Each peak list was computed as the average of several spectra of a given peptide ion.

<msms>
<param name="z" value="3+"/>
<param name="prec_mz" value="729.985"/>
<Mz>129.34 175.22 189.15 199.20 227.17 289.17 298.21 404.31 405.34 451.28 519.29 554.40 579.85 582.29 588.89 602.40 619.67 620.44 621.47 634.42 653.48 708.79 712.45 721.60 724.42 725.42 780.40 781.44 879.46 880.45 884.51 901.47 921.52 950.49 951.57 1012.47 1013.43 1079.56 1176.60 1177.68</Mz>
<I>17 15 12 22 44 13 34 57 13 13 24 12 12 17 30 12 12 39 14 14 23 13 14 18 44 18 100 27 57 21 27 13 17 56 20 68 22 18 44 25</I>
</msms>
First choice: DTVEHAAC[+57.0215]QPEAVC[+57.0215]TDGTAR (0.99)
Modified residues: carbamidomethylation on C8 and carbamidomethylation on C14
Elemental formula: C86H138N28O35S2
Calculated mass: 2186.9321 Da
Intensity explained: 81%
Bond coverage: 13 of 19
Residues the ladder does not order: D1-H5, T18-A19
Peak labels: 175.22 y1+, 189.15 a2+, 199.20 b2-H2O+, 298.21 b3-H2O+, 404.31 y4+, 405.34 y4+ 13C, 519.29 y5+, 579.85 y11-H2O++, 582.29 b5+, 588.89 y11++, 602.40 y6-H2O+, 620.44 y6+, 621.47 y6+ 13C, 724.42 b7+, 725.42 b7+ 13C, 780.40 y7+, 781.44 y7+ 13C, 879.46 y8+, 880.45 y8+ 13C, 884.51 b8+, 921.52 b17++, 950.49 y9+, 951.57 y9+ 13C, 1012.47 b9+, 1013.43 b9+ 13C, 1079.56 y10+, 1176.60 y11+, 1177.68 y11+ 13C

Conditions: The material is from Zea mays. Acquired with HCD fragmentation. Low-resolution MS/MS; allow 0.5 m/z on fragment masses.